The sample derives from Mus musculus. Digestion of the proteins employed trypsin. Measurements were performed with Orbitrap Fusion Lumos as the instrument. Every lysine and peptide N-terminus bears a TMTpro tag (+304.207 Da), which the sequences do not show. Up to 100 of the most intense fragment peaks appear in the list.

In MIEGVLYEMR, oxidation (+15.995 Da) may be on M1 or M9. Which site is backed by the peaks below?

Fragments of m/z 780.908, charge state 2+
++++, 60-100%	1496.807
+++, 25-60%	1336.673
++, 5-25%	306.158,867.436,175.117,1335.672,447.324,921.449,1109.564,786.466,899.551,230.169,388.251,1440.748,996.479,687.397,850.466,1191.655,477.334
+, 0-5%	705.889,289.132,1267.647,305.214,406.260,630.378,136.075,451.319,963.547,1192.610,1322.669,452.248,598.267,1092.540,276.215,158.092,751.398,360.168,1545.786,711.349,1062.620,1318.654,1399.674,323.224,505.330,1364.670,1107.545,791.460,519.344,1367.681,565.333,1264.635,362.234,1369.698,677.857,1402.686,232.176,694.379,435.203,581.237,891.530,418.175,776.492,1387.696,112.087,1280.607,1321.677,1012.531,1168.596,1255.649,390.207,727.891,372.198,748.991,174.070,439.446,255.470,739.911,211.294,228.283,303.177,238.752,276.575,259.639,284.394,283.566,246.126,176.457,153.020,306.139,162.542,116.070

Placement on M1 fits y2+ at 306.158, y7+ at 867.436 and y9+ at 1109.564; placement on M9 does not. With the modification at M1, the peptide reads M[+15.9949]IEGVLYEMR.

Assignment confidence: firm, 99%
Assignments:
m/z 175.117: y1+
m/z 306.158: y2+
m/z 435.203: y3+
m/z 598.267: y4+
m/z 711.349: y5+
m/z 867.436: y7+
m/z 996.479: y8+
m/z 1109.564: y9+
m/z 452.248: b1+
m/z 565.333: b2+
m/z 694.379: b3+
m/z 751.398: b4+
m/z 850.466: b5+
m/z 963.547: b6+
m/z 1255.649: b8+
m/z 158.092: y1-NH3+
m/z 289.132: y2-NH3+
m/z 418.175: y3-NH3+
m/z 581.237: y4-NH3+
m/z 1092.540: y9-NH3+
m/z 630.378: b3-CH4SO+
m/z 687.397: b4-CH4SO+
m/z 786.466: b5-CH4SO+
m/z 899.551: b6-CH4SO+
m/z 1062.620: b7-CH4SO+
m/z 1191.655: b8-CH4SO+
m/z 112.087: immonium R-NH3
m/z 136.075: immonium Y
m/z 305.214: tag ion